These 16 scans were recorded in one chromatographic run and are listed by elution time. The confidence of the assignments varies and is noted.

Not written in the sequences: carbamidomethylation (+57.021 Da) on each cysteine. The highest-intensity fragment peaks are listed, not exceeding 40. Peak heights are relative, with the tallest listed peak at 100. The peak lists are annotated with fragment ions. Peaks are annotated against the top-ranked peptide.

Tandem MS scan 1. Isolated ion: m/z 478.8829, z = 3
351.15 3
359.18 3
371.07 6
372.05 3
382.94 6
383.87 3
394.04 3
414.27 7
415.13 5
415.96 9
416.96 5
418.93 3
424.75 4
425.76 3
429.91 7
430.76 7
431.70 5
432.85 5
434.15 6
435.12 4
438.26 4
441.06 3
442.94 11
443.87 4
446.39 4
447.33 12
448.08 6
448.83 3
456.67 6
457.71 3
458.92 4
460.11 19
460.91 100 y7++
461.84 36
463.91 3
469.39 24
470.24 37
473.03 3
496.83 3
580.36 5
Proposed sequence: NKRDEEEEEEK [tentative]

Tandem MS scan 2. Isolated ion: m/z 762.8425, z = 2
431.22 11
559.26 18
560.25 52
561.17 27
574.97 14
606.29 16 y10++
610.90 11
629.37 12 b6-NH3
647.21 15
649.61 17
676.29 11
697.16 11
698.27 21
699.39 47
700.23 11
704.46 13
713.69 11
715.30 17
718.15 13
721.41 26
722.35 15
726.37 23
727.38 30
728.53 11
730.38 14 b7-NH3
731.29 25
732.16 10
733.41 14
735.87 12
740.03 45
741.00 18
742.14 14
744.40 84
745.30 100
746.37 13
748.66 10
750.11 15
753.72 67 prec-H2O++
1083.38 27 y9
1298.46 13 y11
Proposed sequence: LLSQGM[Oxidation]TEEEEDK [fairly confident]
Species: Mus musculus

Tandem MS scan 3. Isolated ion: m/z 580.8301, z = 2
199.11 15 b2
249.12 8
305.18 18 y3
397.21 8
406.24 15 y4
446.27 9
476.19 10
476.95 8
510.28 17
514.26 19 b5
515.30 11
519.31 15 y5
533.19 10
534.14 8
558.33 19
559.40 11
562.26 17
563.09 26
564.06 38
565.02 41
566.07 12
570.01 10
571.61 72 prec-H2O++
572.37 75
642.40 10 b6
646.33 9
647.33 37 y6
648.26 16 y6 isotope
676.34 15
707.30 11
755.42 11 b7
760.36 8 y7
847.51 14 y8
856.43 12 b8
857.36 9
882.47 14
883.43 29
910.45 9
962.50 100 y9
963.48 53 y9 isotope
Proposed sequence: VVDSLQLTGTK [fairly confident]

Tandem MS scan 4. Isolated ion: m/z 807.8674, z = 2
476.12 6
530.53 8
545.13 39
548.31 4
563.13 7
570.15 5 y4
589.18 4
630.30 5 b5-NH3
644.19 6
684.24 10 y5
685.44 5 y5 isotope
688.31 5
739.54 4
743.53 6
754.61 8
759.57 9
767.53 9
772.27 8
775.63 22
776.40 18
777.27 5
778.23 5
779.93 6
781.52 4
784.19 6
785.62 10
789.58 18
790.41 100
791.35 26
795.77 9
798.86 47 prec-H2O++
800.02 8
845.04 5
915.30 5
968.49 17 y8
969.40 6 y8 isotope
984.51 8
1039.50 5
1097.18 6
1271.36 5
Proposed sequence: QEELM[Oxidation]GQVNTFM[Oxidation]R [fairly confident]
Species: Mus musculus

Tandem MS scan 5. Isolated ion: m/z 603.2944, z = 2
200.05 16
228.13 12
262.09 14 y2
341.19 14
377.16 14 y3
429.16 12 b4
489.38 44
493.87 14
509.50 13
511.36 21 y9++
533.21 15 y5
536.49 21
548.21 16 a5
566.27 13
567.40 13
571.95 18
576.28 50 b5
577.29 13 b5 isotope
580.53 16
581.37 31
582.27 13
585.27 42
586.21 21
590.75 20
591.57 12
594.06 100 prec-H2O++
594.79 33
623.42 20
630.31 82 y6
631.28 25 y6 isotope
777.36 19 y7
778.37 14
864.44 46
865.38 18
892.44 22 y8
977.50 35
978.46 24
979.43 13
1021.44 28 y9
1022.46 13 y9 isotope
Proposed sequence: IAEDFPGVDSR [confident]
Species: Mus musculus

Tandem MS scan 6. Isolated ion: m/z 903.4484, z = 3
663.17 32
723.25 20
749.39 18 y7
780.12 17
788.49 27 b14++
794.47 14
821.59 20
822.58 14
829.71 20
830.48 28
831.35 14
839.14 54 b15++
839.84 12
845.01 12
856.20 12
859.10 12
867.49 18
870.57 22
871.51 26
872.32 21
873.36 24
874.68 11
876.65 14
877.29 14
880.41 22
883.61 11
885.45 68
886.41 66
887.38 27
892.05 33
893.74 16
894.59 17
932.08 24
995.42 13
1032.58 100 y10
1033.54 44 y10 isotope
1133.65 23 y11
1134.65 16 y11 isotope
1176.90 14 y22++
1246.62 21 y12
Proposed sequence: QNNPVQNEHSSQVLTPADGPSFTLK [fairly confident]
Species: Mus musculus

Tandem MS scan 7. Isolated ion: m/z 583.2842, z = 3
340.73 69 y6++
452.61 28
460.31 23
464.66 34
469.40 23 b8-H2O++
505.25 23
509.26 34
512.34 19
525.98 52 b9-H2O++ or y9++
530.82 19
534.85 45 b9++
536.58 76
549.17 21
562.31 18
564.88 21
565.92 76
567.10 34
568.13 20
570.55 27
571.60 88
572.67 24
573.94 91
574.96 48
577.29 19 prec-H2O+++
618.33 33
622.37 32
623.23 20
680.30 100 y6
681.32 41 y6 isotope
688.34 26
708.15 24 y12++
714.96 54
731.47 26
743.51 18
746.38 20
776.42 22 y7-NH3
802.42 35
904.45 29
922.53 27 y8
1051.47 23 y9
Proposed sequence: QGFNHLEELPSFSSR [fairly confident]
Species: Mus musculus

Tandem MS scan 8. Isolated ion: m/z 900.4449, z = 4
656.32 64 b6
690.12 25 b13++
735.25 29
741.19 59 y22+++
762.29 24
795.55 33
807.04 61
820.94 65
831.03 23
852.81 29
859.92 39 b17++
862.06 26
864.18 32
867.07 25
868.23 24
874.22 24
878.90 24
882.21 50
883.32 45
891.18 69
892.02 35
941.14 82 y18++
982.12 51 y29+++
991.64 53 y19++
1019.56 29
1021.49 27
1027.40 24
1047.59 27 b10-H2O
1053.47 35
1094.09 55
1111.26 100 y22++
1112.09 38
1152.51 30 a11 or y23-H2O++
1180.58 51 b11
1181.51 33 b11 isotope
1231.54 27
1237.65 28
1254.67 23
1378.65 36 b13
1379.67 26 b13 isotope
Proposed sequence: RSPLSDPPSQDPTPAATPEAPSAISTVVHATDEEK [tentative]

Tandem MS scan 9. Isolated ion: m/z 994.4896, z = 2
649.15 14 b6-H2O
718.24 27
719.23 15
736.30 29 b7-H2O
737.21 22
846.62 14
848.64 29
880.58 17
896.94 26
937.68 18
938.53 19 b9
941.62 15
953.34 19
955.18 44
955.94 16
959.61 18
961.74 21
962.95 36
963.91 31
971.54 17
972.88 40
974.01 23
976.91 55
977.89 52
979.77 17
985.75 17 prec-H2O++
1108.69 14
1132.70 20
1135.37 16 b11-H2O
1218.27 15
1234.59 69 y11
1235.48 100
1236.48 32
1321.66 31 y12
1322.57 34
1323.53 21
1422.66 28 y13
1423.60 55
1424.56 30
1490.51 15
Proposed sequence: GPFTYTSPSNTELSLM[Oxidation]VK [tentative]

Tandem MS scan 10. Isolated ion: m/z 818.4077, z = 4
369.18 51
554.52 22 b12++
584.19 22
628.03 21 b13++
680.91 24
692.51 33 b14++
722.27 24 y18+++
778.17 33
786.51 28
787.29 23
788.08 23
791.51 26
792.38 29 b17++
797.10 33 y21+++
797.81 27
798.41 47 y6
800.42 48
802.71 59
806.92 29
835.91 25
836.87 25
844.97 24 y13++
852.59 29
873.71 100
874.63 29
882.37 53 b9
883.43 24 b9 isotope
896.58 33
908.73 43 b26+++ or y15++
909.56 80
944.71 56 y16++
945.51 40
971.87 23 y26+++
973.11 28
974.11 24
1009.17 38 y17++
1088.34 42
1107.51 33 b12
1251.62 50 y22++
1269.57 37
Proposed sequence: SGTIGSHELPGAFEAAGFHLNEHLYSM[Oxidation]IIR [fairly confident]
Species: Mus musculus

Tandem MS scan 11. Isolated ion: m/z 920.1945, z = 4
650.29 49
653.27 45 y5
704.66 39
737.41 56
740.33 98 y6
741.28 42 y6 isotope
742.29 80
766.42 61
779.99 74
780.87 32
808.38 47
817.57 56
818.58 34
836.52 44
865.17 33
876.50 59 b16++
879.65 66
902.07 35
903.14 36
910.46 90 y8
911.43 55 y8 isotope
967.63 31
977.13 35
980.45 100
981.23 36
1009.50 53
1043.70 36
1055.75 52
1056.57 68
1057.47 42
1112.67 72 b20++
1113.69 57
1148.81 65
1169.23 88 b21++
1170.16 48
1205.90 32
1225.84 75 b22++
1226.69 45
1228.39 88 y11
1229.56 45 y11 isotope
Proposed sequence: HQDVLQPVAGPGHWNDPDM[Oxidation]LLIGNFGLSFDESR [fairly confident]
Species: Mus musculus

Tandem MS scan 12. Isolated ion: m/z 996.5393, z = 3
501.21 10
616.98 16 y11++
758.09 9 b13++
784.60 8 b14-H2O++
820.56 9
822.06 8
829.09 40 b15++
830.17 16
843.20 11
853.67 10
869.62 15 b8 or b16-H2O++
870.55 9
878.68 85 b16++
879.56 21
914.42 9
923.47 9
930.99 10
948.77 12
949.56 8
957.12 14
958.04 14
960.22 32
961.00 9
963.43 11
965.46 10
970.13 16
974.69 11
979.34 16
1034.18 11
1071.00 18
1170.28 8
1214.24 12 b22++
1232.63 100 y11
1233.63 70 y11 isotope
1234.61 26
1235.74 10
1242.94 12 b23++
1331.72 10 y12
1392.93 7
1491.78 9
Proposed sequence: VAATRQEIFQEQLAAVPEFQGLGPLFK [tentative]

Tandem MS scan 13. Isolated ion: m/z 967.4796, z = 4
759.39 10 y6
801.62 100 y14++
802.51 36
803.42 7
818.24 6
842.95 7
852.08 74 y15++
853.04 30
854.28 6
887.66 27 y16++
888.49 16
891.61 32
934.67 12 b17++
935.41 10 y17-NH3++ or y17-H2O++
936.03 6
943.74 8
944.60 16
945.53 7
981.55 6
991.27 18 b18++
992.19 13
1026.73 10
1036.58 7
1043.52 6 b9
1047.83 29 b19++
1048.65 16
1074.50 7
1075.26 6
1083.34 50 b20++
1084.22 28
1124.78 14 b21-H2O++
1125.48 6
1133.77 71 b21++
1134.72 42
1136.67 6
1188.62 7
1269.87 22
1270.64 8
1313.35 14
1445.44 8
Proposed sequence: SEAWADNRLPLTEAELALIATPPEDSDMASLQQQR [tentative]

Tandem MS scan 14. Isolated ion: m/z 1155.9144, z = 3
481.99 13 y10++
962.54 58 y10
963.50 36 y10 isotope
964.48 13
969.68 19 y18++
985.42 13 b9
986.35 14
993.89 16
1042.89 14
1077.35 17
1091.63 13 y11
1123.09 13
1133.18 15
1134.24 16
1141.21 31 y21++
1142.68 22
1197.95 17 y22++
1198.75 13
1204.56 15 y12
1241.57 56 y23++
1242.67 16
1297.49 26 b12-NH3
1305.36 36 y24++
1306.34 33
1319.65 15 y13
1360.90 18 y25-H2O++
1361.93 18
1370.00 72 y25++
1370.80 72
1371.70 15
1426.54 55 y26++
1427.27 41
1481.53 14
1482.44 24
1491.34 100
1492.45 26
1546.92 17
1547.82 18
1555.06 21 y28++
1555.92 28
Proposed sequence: AASQQEIEQSIETLNM[Oxidation]LMLDLEPASAAAPLHK [tentative]; else AASQQEIEQSIETLNMLM[Oxidation]LDLEPASAAAPLHK [doubtful]
Species: Mus musculus

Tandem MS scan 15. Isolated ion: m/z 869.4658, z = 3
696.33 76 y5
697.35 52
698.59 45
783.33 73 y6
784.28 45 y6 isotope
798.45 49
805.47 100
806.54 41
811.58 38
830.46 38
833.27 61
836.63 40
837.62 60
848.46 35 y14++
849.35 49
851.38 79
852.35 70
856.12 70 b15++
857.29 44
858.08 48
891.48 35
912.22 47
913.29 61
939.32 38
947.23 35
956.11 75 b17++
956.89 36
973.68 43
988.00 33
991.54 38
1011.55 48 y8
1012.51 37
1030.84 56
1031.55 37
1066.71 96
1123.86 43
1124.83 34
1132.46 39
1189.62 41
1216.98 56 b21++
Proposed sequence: KIENLEALTELEVLDISFNM[Oxidation]LR [fairly confident]
Species: Mus musculus

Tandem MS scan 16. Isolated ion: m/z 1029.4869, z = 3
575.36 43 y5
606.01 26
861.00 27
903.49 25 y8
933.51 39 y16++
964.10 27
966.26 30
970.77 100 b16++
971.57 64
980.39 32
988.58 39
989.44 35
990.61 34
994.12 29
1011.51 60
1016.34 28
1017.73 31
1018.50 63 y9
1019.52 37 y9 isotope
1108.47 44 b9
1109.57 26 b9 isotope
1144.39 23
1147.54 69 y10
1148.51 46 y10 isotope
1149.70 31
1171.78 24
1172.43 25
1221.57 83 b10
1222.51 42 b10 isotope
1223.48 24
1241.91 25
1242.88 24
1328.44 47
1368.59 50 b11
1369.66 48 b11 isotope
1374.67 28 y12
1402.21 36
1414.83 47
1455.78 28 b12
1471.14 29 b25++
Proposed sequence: YPDETPLYEIFSQENLEDNDVSDILK [fairly confident]
Species: Mus musculus

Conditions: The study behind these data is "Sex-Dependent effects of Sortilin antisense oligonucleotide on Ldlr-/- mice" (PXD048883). The sample under study is from Mus musculus. Conditions of this sample: material: aortic arch; genotype: Ldlr knockout; medium: high-fat diet; time: 15 weeks of treatment; treatment: control antisense oligonucleotide (ASO-CT). Peptides were produced with trypsin as the protease. How were the spectra acquired? On Orbitrap Fusion Lumos, using CID. The fragment scans are low resolution (about ±0.5 m/z).